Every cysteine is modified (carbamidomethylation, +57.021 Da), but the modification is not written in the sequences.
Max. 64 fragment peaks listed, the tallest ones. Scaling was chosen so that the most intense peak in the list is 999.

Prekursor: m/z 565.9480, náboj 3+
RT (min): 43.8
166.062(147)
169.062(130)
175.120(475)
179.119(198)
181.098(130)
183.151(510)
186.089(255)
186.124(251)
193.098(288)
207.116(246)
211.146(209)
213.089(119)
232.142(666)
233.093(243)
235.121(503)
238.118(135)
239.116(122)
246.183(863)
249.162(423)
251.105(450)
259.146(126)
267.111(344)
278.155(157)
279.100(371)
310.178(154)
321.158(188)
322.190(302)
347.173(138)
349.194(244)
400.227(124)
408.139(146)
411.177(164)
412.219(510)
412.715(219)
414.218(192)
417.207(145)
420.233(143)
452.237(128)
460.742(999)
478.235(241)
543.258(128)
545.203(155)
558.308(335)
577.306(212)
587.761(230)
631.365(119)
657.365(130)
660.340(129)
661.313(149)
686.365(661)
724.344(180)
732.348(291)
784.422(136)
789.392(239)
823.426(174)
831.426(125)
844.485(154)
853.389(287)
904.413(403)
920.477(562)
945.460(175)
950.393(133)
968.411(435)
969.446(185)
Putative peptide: YIHEYDETGKVDVK 0.90
Elemental formula: C76H114N18O26
Mass error: +4.1 ppm
Explained intensity: 12%
Cleavages seen: 5 of 13
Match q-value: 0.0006
Source protein: Vitellogenin domain-containing protein (101743290, A0A8R2M810)
Observed mass: 1694.822 Da
Residues whose order the peaks leave open: Y1-H3, Y5-D6, T8-D12, V13-K14
Fragment ions:
166.062(147) ?
169.062(130) ?
175.120(475) ?
179.119(198) ?
181.098(130) ?
183.151(510) ?
186.089(255) ?
186.124(251) ?
193.098(288) ?
207.116(246) ?
211.146(209) ?
213.089(119) ?
232.142(666) ?
233.093(243) ?
235.121(503) ?
238.118(135) ?
239.116(122) ?
246.183(863) y2
249.162(423) a2
251.105(450) ?
259.146(126) b2-H2O
267.111(344) ?
278.155(157) ?
279.100(371) ?
310.178(154) ?
321.158(188) ?
322.190(302) ?
347.173(138) ?
349.194(244) ?
400.227(124) ?
408.139(146) ?
411.177(164) b6++
412.219(510) ?
412.715(219) ?
414.218(192) b3
417.207(145) ?
420.233(143) ?
452.237(128) ?
460.742(999) ?
478.235(241) ?
543.258(128) b4
545.203(155) ?
558.308(335) ?
577.306(212) ?
587.761(230) ?
631.365(119) ?
657.365(130) ?
660.340(129) ?
661.313(149) ?
686.365(661) ?
724.344(180) ?
732.348(291) ?
784.422(136) ?
789.392(239) ?
823.426(174) ?
831.426(125) ?
844.485(154) ?
853.389(287) ?
904.413(403) ?
920.477(562) ?
945.460(175) ?
950.393(133) b7
968.411(435) ?
969.446(185) ?
Another precursor seems to contribute: YDEM(ox)VEAMK (2+, m/z 566.24): 278.155 (y2), 279.100 (b2), 349.194 (y3), 408.139 (b3), 478.235 (y4), 577.306 (y5), 724.344 (y6), 968.411 (y8)

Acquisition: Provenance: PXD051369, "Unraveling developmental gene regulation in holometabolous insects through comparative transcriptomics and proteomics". This sample is of Bombyx mori origin. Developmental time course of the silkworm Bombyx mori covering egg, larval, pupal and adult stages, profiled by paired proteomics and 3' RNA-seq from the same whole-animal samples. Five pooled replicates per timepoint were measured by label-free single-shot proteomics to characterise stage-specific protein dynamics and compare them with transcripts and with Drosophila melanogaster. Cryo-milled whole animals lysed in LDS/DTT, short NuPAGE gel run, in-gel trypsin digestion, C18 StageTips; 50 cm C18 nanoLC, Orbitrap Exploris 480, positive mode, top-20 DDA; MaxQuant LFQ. Recorded for this sample: material: whole animal; time: egg, freshly laid (white); stage: egg. The protein sample was treated with trypsin for digestion. MS instrument: Orbitrap Exploris 480 | fragmentation: HCD.